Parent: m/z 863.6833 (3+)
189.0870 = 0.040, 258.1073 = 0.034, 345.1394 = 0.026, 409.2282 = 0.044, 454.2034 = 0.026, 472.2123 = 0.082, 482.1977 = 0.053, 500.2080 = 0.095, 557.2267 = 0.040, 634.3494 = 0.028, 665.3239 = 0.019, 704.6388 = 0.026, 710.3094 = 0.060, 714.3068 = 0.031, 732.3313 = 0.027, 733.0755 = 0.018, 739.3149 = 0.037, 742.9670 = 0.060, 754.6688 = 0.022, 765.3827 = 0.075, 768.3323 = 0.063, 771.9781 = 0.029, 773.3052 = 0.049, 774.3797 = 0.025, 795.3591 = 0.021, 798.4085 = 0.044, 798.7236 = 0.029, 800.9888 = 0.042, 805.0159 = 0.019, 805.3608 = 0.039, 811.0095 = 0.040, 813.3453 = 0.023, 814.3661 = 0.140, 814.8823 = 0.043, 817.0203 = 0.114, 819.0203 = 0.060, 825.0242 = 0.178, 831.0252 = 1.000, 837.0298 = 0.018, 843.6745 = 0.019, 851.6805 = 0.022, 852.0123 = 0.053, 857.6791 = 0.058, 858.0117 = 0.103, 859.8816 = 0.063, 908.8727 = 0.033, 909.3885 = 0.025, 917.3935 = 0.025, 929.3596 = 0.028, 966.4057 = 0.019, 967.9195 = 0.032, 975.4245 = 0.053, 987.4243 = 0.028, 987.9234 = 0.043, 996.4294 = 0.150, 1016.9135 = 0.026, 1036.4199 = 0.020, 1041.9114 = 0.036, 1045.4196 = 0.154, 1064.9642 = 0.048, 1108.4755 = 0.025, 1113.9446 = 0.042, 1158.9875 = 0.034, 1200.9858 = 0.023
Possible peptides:
1) STSSHGTDEMESSSYRDRS(ph)PHR | 95%
Modified residues: phosphorylation on S19 | Formula: C98H154N35O44PS | Calculated mass: 2588.0347 Da | Precursor mass error: -2.6 ppm | Matched intensity: 65% | From protein: PHD finger protein 6 (Phf6, Q9D4J7) | Residues: 181-202 | Measured neutral mass: 2588.028 Da | Order taken from the database: S1-T2, E9-E11, S12-D17, R18-S19, P20-R22
Matched peaks: [(189.0870, "b2"), (258.1073, "b3-H2O"), (345.1394, "b4-H2O"), (409.2282, "y3"), (472.2123, "a5"), (482.1977, "b5-H2O"), (500.2080, "b5"), (557.2267, "b6"), (634.3494, "y5-H3PO4"), (665.3239, "y11-H3PO4^2"), (714.3068, "y11^2"), (732.3313, "y5"), (771.9781, "y19^3"), (773.3052, "b8"), (795.3591, "y13-H3PO4^2"), (800.9888, "y20^3"), (831.0252, "precursor-H3PO4^3"), (857.6791, "precursor-H2O^3"), (858.0117, "precursor-NH3^3"), (859.8816, "y14-H3PO4^2"), (908.8727, "y14^2"), (909.3885, "y14^2 M+1"), (917.3935, "y15-H3PO4^2"), (929.3596, "b17^2"), (966.4057, "y15^2"), (967.9195, "y16-H3PO4^2"), (996.4294, "y17-H3PO4^2"), (1016.9135, "y16^2"), (1036.4199, "y17-H2O^2"), (1041.9114, "b19-H3PO4^2"), (1045.4196, "y17^2"), (1064.9642, "y18-H3PO4^2"), (1108.4755, "y19-H3PO4^2"), (1113.9446, "y18^2"), (1158.9875, "b21-H3PO4^2"), (1200.9858, "y20^2")]

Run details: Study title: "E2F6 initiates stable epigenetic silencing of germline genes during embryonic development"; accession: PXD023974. The sample is from Mus musculus. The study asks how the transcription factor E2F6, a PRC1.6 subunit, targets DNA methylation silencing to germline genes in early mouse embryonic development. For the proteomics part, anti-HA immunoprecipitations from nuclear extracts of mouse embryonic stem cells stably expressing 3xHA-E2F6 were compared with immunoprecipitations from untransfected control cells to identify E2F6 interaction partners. Experimental condition: strain: E14TG2a embryonic stem cells; material: nuclear extract; genotype: control (no tagged E2F6); treatment: anti-HA immunoprecipitation. Note that the instrument was Q Exactive Plus.